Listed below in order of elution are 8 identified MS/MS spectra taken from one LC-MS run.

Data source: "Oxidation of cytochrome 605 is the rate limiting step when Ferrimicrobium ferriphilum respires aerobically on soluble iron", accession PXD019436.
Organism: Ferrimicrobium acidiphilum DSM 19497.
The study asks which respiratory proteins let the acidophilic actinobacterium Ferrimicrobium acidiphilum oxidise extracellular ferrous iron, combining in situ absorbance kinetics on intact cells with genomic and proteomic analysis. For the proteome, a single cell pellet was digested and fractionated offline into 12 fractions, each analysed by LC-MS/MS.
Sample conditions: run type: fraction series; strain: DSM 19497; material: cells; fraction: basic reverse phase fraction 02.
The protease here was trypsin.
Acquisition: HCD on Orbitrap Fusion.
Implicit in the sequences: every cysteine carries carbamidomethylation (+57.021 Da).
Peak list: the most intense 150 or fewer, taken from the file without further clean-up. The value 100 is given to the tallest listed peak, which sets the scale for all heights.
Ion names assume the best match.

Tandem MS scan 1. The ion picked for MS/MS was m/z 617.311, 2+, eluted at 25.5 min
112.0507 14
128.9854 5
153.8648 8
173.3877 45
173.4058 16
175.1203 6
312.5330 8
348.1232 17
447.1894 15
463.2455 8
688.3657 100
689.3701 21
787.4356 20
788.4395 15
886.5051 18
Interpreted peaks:
- y1, 175.1203
- y6, 688.3657
- y7, 787.4356
- y8, 886.5051
- b3, 348.1232
- b4, 447.1894
- y6 isotope, 689.3701
- y7 isotope, 788.4395
Best candidate: AEM[Oxidation]VVPTSEVR
How sure: probable

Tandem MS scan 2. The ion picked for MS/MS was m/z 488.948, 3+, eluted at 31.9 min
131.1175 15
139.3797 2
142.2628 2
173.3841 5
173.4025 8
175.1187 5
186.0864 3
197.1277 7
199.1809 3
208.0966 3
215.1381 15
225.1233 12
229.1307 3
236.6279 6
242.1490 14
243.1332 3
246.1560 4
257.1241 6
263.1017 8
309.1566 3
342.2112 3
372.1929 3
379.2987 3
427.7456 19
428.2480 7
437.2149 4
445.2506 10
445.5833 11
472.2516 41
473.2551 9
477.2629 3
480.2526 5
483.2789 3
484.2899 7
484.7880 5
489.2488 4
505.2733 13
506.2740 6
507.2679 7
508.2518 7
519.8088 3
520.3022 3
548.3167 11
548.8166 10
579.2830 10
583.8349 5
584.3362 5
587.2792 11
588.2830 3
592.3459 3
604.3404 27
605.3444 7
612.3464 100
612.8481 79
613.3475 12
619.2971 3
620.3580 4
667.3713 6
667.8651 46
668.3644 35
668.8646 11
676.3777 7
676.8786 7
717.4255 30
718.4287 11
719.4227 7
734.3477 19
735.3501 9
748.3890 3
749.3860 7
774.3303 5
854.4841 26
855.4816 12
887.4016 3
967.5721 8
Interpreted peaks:
- y1, 175.1187
- y4, 505.2733
- y5, 604.3404
- y6, 717.4255
- y7, 854.4841
- y7 2+, 427.7456
- y8, 967.5721
- y8 2+, 484.2899
- y9 2+, 519.8088
- y10 2+, 548.3167
- y11 2+, 583.8349
- y12 2+, 612.3464
- y13 2+, 676.3777
- b2, 242.1490
- y13-H2O 2+, 667.3713
- y13-NH3 2+, 667.8651
- b2-NH3, 225.1233
- b6-H2O, 480.2526
- internal QG, 186.0864
- internal QGA, 257.1241
- y7 2+ isotope, 428.2480
- y8 2+ isotope, 484.7880
- y4 isotope, 506.2740
- y10 2+ isotope, 548.8166
- y11 2+ isotope, 584.3362
- y5 isotope, 605.3444
- y12 2+ isotope, 612.8481
- y12 2+ 2nd isotope, 613.3475
- y13-NH3 2+ isotope, 668.3644
- y13-NH3 2+ 2nd isotope, 668.8646
- y13 2+ isotope, 676.8786
- y6 isotope, 718.4287
- y7 isotope, 855.4816
Best candidate: LQGAGALHLVTQTR
How sure: secure

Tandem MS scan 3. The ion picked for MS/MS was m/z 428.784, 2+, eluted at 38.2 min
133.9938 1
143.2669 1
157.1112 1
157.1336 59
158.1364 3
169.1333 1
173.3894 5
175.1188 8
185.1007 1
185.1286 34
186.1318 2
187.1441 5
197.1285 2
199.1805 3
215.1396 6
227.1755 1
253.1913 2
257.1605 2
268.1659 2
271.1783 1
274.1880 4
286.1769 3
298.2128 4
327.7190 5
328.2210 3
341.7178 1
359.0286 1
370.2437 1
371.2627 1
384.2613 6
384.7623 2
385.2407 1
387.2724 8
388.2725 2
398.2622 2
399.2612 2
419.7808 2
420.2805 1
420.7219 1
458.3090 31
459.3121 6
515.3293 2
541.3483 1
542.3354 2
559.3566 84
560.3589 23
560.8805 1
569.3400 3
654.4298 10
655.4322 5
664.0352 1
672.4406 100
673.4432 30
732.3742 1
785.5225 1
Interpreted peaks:
- y1, 175.1188
- y2, 274.1880
- y3, 387.2724
- y4, 458.3090
- y5, 559.3566
- y6, 672.4406
- y7, 785.5225
- b2, 185.1286
- b3, 298.2128
- b4, 399.2612
- y2-NH3, 257.1605
- y3-NH3, 370.2437
- y5-H2O, 541.3483
- y5-NH3, 542.3354
- y5-H2O 2+, 271.1783
- y6-H2O, 654.4298
- y6-H2O 2+, 327.7190
- y7-H2O 2+, 384.2613
- a2, 157.1336
- a4, 371.2627
- p-H2O 2+, 419.7808
- internal LT-CO, 187.1441
- internal LT-H2O, 197.1285
- internal LL-CO, 199.1805
- internal LT, 215.1396
- internal LL, 227.1755
- internal LTA-H2O, 268.1659
- internal LTA, 286.1769
- internal LLT, 328.2210
- a2 isotope, 158.1364
- b2 isotope, 186.1318
- y7-H2O 2+ isotope, 384.7623
- y3 isotope, 388.2725
- p-H2O 2+ isotope, 420.2805
- y4 isotope, 459.3121
- y5 isotope, 560.3589
- y6-H2O isotope, 655.4322
- y6 isotope, 673.4432
Best candidate: ALLTALVR
How sure: secure

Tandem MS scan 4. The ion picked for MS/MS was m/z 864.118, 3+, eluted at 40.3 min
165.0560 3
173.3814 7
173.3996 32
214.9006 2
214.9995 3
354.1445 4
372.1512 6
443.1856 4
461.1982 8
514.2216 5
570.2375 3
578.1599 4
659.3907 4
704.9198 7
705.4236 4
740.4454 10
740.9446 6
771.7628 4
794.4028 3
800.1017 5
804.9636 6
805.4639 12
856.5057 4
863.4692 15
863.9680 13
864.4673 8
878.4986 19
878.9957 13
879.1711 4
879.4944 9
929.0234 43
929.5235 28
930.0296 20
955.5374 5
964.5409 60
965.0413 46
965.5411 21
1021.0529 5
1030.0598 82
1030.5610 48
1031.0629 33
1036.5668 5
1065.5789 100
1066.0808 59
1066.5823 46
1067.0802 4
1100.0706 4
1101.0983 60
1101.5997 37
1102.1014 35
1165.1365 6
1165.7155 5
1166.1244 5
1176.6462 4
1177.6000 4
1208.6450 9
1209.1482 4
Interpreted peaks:
- y9, 856.5057
- y12, 1165.7155
- y14 2+, 704.9198
- y15 2+, 740.4454
- y16 2+, 804.9636
- y17 2+, 878.4986
- y18 2+, 929.0234
- y19 2+, 964.5409
- y20 2+, 1030.0598
- y21 2+, 1065.5789
- y22 2+, 1101.0983
- y23 2+, 1165.1365
- y24 2+, 1208.6450
- b5, 461.1982
- y19-H2O 2+, 955.5374
- y20-H2O 2+, 1021.0529
- b4-H2O, 372.1512
- b5-H2O, 443.1856
- b6-H2O, 514.2216
- y14 2+ isotope, 705.4236
- y15 2+ isotope, 740.9446
- y17 2+ isotope, 878.9957
- y17 2+ 2nd isotope, 879.4944
- y18 2+ isotope, 929.5235
- y18 2+ 2nd isotope, 930.0296
- y19 2+ isotope, 965.0413
- y19 2+ 2nd isotope, 965.5411
- y20 2+ isotope, 1030.5610
- y20 2+ 2nd isotope, 1031.0629
- y21 2+ isotope, 1066.0808
- y21 2+ 2nd isotope, 1066.5823
- y21 2+ 3rd isotope, 1067.0802
- y22 2+ isotope, 1101.5997
- y22 2+ 2nd isotope, 1102.1014
- y24 2+ isotope, 1209.1482
Best candidate: SSSQAAMATFEASRPLVGAQALGIAR
How sure: secure

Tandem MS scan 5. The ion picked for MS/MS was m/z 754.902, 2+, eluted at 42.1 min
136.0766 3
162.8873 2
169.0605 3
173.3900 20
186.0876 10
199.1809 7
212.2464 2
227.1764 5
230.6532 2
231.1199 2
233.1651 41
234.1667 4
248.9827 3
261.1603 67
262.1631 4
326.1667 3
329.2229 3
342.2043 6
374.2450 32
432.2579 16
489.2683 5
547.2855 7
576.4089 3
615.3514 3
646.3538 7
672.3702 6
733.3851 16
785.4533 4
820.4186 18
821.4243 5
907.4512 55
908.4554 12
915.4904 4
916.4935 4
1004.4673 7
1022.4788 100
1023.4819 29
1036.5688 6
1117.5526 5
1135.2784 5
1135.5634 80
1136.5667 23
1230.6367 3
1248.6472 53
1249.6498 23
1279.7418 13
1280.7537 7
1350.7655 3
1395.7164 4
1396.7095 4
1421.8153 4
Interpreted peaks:
- y4, 432.2579
- y5, 547.2855
- y6, 646.3538
- y7, 733.3851
- y8, 820.4186
- y9, 907.4512
- y10, 1022.4788
- y11, 1135.5634
- y12, 1248.6472
- y13, 1395.7164
- b2, 261.1603
- b3, 374.2450
- y10-H2O, 1004.4673
- y11-H2O, 1117.5526
- y12-H2O, 1230.6367
- a2, 233.1651
- internal LL-CO, 199.1809
- internal LL, 227.1764
- internal LLD, 342.2043
- a2 isotope, 234.1667
- b2 isotope, 262.1631
- y8 isotope, 821.4243
- y9 isotope, 908.4554
- y10 isotope, 1023.4819
- y11 isotope, 1136.5667
- y12 isotope, 1249.6498
- y13 isotope, 1396.7095
Best candidate: IFLLDSSSVDSGLR
How sure: secure

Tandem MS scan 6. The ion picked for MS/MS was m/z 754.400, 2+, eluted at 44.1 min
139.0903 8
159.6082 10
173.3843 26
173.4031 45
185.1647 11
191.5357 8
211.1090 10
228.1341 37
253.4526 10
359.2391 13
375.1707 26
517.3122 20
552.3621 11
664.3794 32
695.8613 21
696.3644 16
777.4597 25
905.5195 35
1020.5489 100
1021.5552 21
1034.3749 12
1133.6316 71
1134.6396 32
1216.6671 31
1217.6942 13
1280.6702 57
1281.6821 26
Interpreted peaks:
- y3, 359.2391
- y5, 517.3122
- y6, 664.3794
- y7, 777.4597
- y8, 905.5195
- y9, 1020.5489
- y10, 1133.6316
- y11, 1280.6702
- b2, 228.1341
- b3, 375.1707
- y11-CH4SO, 1216.6671
- y12-H2O 2+, 695.8613
- b2-NH3, 211.1090
- y12-H2O 2+ isotope, 696.3644
- y9 isotope, 1021.5552
- y10 isotope, 1134.6396
- y11 isotope, 1281.6821
Best candidate: VQM[Oxidation]IDQLFSAIAR
How sure: secure

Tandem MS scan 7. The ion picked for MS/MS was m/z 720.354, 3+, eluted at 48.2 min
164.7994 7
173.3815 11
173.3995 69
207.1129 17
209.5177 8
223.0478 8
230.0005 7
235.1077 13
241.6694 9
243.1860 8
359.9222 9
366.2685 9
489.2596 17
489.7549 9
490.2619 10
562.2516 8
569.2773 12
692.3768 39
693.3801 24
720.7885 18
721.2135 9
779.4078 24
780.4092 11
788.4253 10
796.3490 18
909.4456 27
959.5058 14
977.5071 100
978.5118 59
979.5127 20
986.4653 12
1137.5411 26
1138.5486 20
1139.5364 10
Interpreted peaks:
- y6, 692.3768
- y7, 779.4078
- y9, 977.5071
- y9 2+, 489.2596
- y10, 1137.5411
- y10 2+, 569.2773
- b2, 235.1077
- b7, 796.3490
- b8, 909.4456
- y9-H2O, 959.5058
- a2, 207.1129
- y6 isotope, 693.3801
- y7 isotope, 780.4092
- y9 isotope, 978.5118
- y9 2nd isotope, 979.5127
- y10 isotope, 1138.5486
Best candidate: AYADFDLLLCPTSPTTAFR
How sure: probable

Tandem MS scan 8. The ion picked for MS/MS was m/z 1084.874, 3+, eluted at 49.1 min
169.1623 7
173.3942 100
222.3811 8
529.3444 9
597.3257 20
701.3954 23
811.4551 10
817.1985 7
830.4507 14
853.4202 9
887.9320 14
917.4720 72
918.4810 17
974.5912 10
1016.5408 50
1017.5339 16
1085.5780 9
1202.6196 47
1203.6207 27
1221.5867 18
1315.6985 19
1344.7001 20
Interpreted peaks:
- y4, 529.3444
- y6, 701.3954
- y8, 917.4720
- y9, 1016.5408
- y10, 1202.6196
- y11, 1315.6985
- y22 2+, 1221.5867
- b8, 811.4551
- internal PLIGTD, 597.3257
- y8 isotope, 918.4810
- y10 isotope, 1203.6207
Best candidate: TIPLIGTDPGTSM[Oxidation]ATTNSYLWVSEGDQLLR
How sure: probable